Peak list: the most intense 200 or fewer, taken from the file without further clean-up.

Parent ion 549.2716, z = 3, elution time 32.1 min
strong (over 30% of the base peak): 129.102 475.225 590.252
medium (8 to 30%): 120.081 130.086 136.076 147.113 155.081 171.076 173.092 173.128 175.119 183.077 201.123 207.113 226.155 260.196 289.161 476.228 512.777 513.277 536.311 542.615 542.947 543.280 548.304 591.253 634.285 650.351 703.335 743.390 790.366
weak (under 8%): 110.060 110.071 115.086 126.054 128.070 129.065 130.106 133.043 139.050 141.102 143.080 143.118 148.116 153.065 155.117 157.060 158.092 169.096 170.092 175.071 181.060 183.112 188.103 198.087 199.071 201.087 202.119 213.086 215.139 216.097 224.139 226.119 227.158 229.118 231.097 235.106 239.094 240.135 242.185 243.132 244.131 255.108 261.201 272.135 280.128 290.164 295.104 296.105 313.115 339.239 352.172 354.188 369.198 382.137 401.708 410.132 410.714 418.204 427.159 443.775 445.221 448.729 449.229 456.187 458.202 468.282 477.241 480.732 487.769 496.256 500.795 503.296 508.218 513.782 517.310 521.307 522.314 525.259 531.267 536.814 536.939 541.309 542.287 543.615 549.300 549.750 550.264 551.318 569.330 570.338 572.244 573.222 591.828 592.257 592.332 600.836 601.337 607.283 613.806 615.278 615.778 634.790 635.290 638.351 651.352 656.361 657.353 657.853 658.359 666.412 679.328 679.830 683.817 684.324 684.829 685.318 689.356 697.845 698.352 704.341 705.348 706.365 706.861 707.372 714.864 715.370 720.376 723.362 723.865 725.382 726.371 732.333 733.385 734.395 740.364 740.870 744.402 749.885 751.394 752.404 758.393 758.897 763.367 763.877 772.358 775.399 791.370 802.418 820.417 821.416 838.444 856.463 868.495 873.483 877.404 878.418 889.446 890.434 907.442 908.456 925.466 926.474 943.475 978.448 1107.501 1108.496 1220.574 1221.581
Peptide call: EAPKIETSSLDGENR 0.99
Modified residues: none
Calculated monoisotopic mass: 1644.7955 Da
From protein: Nidogen-2 (NID2, Q14112)
Species: Homo sapiens
Fragment annotation:
int AP-CO 141.10
int SS-H2O 157.06
y1-NH3+ 158.09
int AP 169.10
a2+ 173.09
int SL-CO 173.13
int SS 175.07
y1+ 175.12
b2-H2O+ 183.08
int SL-H2O 183.11
b2+ 201.09
int SL 201.12
int ET-H2O 213.09
int IE-CO 215.14
int PK 226.16
int PK isotope 227.16
int LD 229.12
int ET 231.10
int KI 242.19
int IE 243.13
y2-NH3+ 272.14
b3-H2O+ 280.13
y2+ 289.16
y2+ isotope 290.16
int PKI 339.24
y6++ 352.17
y3+ 418.20
y4-NH3+ 458.20
int PKIE 468.28
y4+ 475.23
y4+ isotope 476.23
b5-H2O+ 521.31
b5-H2O+ isotope 522.31
int PKIET 569.33
int PKIET isotope 570.34
y5-H2O+ 572.24
y5-NH3+ 573.22
y5+ 590.25
y5+ isotope 591.25
y5+ 2nd isotope 592.26
b6-H2O+ 650.35
b6-H2O+ isotope 651.35
int PKIETS 656.36
b13++ 679.33
b13++ isotope 679.83
y6+ 703.34
y6+ isotope 704.34
y6+ 2nd isotope 705.35
y13++ 723.36
y13++ isotope 723.87
y14-H2O++ 749.89
b7-H2O+ 751.39
b7-H2O+ isotope 752.40
y7-H2O+ 772.36
y7+ 790.37
y7+ isotope 791.37
y8+ 877.40
b9-H2O+ 925.47
b9-H2O+ isotope 926.47
b9+ 943.48
y9+ 978.45
y11+ 1220.57
y11+ isotope 1221.58

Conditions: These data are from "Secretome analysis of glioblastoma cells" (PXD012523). Organism: Homo sapiens. Experimental condition: strain: LN308 glioblastoma cell line; material: conditioned medium (secretome); medium: serum-free DMEM; extract: ethanol-precipitated proteins, tryptic digest. Cleaved with trypsin. Acquisition: HCD on Q Exactive.